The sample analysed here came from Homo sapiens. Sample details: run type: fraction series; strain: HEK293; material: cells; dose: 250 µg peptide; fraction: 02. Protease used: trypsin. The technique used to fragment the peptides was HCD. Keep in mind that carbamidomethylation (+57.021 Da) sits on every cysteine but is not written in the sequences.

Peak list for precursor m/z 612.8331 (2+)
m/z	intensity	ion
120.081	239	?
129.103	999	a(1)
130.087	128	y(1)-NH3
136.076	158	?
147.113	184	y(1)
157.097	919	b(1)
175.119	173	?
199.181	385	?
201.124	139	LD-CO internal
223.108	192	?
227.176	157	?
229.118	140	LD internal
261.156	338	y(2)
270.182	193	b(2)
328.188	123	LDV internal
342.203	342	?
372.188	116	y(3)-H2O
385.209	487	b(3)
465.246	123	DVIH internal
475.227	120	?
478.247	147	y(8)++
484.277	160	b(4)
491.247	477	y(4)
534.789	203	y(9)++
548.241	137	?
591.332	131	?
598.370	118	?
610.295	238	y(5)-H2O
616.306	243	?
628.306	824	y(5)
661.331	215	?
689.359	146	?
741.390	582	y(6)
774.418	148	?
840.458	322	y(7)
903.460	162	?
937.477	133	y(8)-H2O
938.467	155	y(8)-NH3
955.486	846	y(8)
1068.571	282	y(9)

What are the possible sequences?
(+43.01)-LLDVIHTENK 0.99